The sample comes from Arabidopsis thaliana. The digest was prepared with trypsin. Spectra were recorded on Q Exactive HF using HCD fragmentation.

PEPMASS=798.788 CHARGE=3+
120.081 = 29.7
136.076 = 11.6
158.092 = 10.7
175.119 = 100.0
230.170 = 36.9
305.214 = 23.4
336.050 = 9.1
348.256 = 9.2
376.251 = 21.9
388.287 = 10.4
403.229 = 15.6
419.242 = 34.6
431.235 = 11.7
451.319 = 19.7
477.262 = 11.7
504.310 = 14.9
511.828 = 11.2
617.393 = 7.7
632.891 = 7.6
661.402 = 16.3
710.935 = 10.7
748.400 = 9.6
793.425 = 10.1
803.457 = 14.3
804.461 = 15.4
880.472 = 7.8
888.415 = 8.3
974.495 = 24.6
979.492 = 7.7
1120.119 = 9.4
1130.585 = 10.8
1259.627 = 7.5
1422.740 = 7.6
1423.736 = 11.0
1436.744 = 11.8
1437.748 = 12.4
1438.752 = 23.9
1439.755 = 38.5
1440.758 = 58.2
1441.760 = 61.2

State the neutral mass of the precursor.
2393.342 Da, from (m/z − 1.00728) × 3.

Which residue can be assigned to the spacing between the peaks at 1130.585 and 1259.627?
gap=129.042; residue=glutamate (E); residue mass=129.043

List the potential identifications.
1) [+304.2071]-GDK[+304.2071]LIEGVPETLDMLR (99%)

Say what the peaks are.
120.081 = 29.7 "unassigned"
136.076 = 11.6 "unassigned"
158.092 = 10.7 "y1-NH3"
175.119 = 100.0 "y1"
230.170 = 36.9 "unassigned"
305.214 = 23.4 "whole tag"
336.050 = 9.1 "unassigned"
348.256 = 9.2 "unassigned"
376.251 = 21.9 "unassigned"
388.287 = 10.4 "unassigned"
403.229 = 15.6 "unassigned"
419.242 = 34.6 "y3"
431.235 = 11.7 "unassigned"
451.319 = 19.7 "unassigned"
477.262 = 11.7 "b2"
504.310 = 14.9 "unassigned"
511.828 = 11.2 "b4 2+"
617.393 = 7.7 "unassigned"
632.891 = 7.6 "b6 2+"
661.402 = 16.3 "b7 2+"
710.935 = 10.7 "b8 2+"
748.400 = 9.6 "y6"
793.425 = 10.1 "unassigned"
803.457 = 14.3 "unassigned"
804.461 = 15.4 "unassigned"
880.472 = 7.8 "unassigned"
888.415 = 8.3 "unassigned"
974.495 = 24.6 "y8"
979.492 = 7.7 "unassigned"
1120.119 = 9.4 "unassigned"
1130.585 = 10.8 "y10"
1259.627 = 7.5 "y11"
1422.740 = 7.6 "unassigned"
1423.736 = 11.0 "unassigned"
1436.744 = 11.8 "unassigned"
1437.748 = 12.4 "unassigned"
1438.752 = 23.9 "unassigned"
1439.755 = 38.5 "unassigned"
1440.758 = 58.2 "unassigned"
1441.760 = 61.2 "unassigned"

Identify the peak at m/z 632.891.
At m/z 632.891: b6 2+, corresponding to the first 6 residues (GDKLIE), charge 2+.